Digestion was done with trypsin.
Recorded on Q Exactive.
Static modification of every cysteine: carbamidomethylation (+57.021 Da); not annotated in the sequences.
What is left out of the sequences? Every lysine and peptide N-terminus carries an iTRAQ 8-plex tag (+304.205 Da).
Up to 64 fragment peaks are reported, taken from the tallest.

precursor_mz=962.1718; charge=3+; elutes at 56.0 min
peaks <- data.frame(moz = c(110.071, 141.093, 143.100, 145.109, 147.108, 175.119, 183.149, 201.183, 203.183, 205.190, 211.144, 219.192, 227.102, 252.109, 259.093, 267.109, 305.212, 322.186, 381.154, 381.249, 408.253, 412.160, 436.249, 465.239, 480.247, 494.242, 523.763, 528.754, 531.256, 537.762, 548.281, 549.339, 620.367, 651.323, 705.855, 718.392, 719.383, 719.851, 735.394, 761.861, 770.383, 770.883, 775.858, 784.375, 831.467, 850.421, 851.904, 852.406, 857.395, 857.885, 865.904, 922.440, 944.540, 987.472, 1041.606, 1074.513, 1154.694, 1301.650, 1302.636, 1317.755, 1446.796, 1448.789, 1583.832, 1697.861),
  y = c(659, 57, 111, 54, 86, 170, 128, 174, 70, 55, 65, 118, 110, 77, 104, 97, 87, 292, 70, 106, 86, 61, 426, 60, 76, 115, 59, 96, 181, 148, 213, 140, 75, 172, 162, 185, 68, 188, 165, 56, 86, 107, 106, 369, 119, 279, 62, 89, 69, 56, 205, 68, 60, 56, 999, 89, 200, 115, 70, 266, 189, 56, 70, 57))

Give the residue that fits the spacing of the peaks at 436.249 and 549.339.
That is a gap of 113.090, so it matches leucine or isoleucine (L/I) (residue mass 113.084).

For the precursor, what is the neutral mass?
2883.494 Da = 3 × (m/z − 1.00728).

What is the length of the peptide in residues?
A total of 22 residues.

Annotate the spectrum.
* 110.071 = imm(H)
* 175.119 = y1
* 183.149 = int. LP-28
* 211.144 = int. LP
* 227.102 = int. PE
* 252.109 = int. NH
* 267.109 = int. HE
* 305.212 = intact tag
* 322.186 = y2
* 381.249 = int. PILG
* 408.253 = a1
* 436.249 = b1
* 494.242 = b6^2
* 528.754 = b7-18^2
* 531.256 = y4-17
* 537.762 = b7^2
* 548.281 = y4
* 549.339 = b2
* 620.367 = b3
* 651.323 = b9^2
* 718.392 = y6
* 719.851 = b10^2
* 735.394 = b4
* 775.858 = b11-17^2
* 784.375 = b11^2
* 831.467 = y7
* 850.421 = b5
* 857.395 = b12-17^2
* 865.904 = b12^2
* 922.440 = b13^2
* 944.540 = y8
* 987.472 = b6
* 1041.606 = y9
* 1074.513 = b7
* 1154.694 = y10
* 1301.650 = b9
* 1317.755 = y11
* 1446.796 = y12
* 1583.832 = y13
* 1697.861 = y14

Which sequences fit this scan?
{"MIADDHSLNHEYLPILGLPEFR": "99%"}

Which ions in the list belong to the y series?
y1, y2, y4, y6, y7, y8, y9, y10, y11, y12, y13 and y14.

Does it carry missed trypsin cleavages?
No missed cleavages.